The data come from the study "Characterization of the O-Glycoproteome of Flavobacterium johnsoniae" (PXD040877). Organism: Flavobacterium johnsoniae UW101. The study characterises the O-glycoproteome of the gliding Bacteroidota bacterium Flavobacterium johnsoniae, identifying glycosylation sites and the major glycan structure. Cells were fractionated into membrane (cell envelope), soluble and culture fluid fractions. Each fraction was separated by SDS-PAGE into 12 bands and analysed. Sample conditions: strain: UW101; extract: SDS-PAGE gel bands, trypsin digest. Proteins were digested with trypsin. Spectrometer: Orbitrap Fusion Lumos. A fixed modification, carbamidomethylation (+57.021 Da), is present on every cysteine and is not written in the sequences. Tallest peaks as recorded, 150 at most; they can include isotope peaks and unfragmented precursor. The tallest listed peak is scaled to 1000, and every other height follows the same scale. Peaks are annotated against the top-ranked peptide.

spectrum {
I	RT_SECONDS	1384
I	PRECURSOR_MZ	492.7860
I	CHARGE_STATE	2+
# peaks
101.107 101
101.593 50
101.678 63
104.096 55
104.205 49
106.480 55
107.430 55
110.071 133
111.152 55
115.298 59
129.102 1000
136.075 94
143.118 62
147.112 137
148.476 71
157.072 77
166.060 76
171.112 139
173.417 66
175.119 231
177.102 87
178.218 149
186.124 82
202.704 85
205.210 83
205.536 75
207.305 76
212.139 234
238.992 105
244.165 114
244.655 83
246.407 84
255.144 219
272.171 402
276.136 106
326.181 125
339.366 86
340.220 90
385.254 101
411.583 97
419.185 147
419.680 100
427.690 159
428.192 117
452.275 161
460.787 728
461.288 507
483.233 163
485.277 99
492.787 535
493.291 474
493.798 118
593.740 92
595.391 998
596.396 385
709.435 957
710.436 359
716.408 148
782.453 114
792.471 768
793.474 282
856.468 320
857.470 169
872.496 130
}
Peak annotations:
* 175.119 = y1
* 272.171 = y2
* 385.254 = y3
* 595.391 = y5
* 709.435 = y6
* 856.468 = y7
* 276.136 = b2
* 255.144 = y2-NH3
* 792.471 = y7-CH4SO
* 212.139 = b2-CH4SO
* 326.181 = b3-CH4SO
* 101.107 = a1
* 460.787 = precursor-CH4SO 2+
* 492.787 = precursor 2+
* 461.288 = precursor-CH4SO 2+ isotope
* 493.291 = precursor 2+ isotope
* 596.396 = y5 isotope
* 710.436 = y6 isotope
* 793.474 = y7-CH4SO isotope
* 857.470 = y7 isotope
Rank 1: KM[Oxidation]NPIIPR [very strong, 99%]
Modified residues: oxidation on M2
Precursor mass error: -1.2 ppm
Share of listed intensity explained: 61%
Bond coverage: 6 of 7
From protein: Secretion protein HlyD family protein (Fjoh_4903, A5FA65)
Protein positions: 46-53
Species: Flavobacterium johnsoniae